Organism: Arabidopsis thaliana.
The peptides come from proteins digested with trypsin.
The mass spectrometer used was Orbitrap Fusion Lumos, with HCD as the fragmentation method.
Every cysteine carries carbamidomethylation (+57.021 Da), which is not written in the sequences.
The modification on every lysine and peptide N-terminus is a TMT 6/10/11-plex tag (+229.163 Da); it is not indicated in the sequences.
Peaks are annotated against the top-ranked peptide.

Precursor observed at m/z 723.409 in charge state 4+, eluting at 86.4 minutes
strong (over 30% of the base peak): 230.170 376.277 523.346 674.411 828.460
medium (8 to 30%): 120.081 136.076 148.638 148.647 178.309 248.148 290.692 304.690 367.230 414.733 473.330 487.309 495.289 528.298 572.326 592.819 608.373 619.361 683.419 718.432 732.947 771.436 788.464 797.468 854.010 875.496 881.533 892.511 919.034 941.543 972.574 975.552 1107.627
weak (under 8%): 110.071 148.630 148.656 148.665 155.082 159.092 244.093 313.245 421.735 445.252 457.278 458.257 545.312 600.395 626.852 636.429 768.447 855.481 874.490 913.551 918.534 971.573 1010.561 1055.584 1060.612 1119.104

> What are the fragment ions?
mz,ion
110.07,imm H
120.08,imm F
136.08,imm Y
230.17,intact tag
244.09,int. NE
248.15,b2(2+)
304.69,b3(2+)
367.23,b1
376.28,y1
414.73,b5(2+)
487.31,int. EK
495.29,b2
523.35,y2
528.30,b7(2+)
545.31,y8-18(2+)
592.82,b8(2+)
600.40,int. LEK
608.37,b3
636.43,y3
732.95,y9(2+)
771.44,b4
788.46,y10-18(2+)
797.47,y10(2+)
828.46,b5
854.01,y11(2+)
881.53,y6
892.51,b11(2+)
913.55,a6
918.53,y12(2+)
941.54,b6
975.55,y13(2+)
1055.58,b7
1060.61,y15(2+)
1107.63,y8
1119.10,b16-18(2+)

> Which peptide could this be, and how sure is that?
HQIYGLNELEKPEGTSIFK
Confidence in the match: 0.90